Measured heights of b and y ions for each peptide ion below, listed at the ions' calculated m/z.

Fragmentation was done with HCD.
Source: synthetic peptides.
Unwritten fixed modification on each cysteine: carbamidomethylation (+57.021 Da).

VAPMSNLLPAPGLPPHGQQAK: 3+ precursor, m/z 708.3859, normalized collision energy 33
147.11 25 y1
171.11 15 b2
218.15 8 y2
268.17 28 b3
334.68 9 y6++
431.73 78 y8++
531.29 11 y5
565.31 54 y11++
649.35 18 y13++
668.35 17 y6
705.90 10 y14++
765.40 25 y7
862.45 100 y8
1032.56 8 y10
1129.61 20 y11
1297.70 31 y13

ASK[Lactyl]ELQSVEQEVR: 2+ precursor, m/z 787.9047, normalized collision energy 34
159.08 5 b2
175.12 50 y1
274.19 20 y2
359.19 23 b3
403.23 10 y3
488.24 28 b4
531.29 27 y4
601.32 9 b5
660.33 38 y5
729.38 5 b6
759.40 23 y6
816.41 4 b7
846.43 100 y7
974.49 90 y8
1087.57 86 y9
1216.62 71 y10

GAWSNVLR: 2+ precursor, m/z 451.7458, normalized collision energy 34
129.07 7 b2
175.12 24 y1
288.20 12 y2
315.15 3 b3
387.27 11 y3
402.18 1 b4
501.31 26 y4
588.35 100 y5
774.43 31 y6

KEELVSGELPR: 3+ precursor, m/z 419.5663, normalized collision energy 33
136.59 3 y2++
175.12 45 y1
193.13 1 y3++
258.14 21 b2
272.17 58 y2
385.26 60 y3
387.19 18 b3
500.27 58 b4
500.28 58 y9++
514.30 30 y4
571.32 62 y5
599.34 16 b5
658.35 100 y6
743.39 3 b7
872.44 3 b8

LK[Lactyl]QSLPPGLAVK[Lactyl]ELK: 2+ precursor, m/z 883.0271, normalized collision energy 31
147.11 18 y1
260.20 3 y2
314.21 51 b2
389.24 1 y3
442.27 20 b3
465.29 1 y8++
513.81 2 y9++
529.30 11 b4
562.34 15 y10++
589.36 4 y4
642.38 8 b5
688.42 1 y5
726.43 1 y13++
753.43 12 b13++
759.46 1 y6
872.55 1 y7
929.57 8 y8
1026.62 9 y9
1123.67 100 y10
1236.76 5 y11
1323.79 8 y12
1451.85 4 y13

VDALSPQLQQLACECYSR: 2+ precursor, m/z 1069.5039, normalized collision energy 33
175.12 25 y1
215.10 80 b2
262.15 15 y2
286.14 84 b3
399.22 4 b4
425.21 16 y3
486.26 7 b5
585.24 37 y4
711.37 3 b7
714.29 20 y5
826.88 8 y13++
874.32 51 y6
945.36 85 y7
1058.44 65 y8
1186.50 58 y9
1314.56 75 y10
1427.64 52 y11
1555.70 13 y12
1652.75 100 y13
1739.78 25 y14

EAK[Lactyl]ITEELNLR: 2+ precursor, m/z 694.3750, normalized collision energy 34
175.12 81 y1
201.09 4 b2
288.20 10 y2
308.17 8 b5++
401.20 43 b3
402.25 10 y3
437.21 4 b7++
515.33 8 y4
644.37 13 y5
773.42 25 y6
874.46 100 y7
987.55 49 y8
1187.66 6 y9

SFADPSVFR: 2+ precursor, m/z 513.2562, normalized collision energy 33
175.12 9 y1
235.11 28 b2
303.17 7 y5++
306.14 4 b3
322.19 2 y2
421.17 1 b4
421.26 1 y3
469.74 2 y8++
508.29 5 y4
605.34 100 y5
720.37 9 y6
791.40 25 y7

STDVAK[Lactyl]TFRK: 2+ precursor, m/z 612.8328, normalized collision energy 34
147.11 21 y1
189.09 17 b2
303.21 5 y2
304.11 51 b3
403.18 11 b4
411.75 11 y6++
450.28 12 y3
461.28 12 y7++
474.22 5 b5
518.79 13 y8++
551.33 35 y4
569.32 11 y9++
751.45 41 y5
822.48 100 y6
921.55 27 y7
1036.58 48 y8

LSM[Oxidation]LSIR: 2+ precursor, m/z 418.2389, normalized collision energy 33
175.12 82 y1
201.12 31 b2
288.20 17 y2
318.18 5 y5++
348.16 6 b3
361.70 7 y6++
375.24 61 y3
488.32 100 y4
635.35 40 y5
722.39 64 y6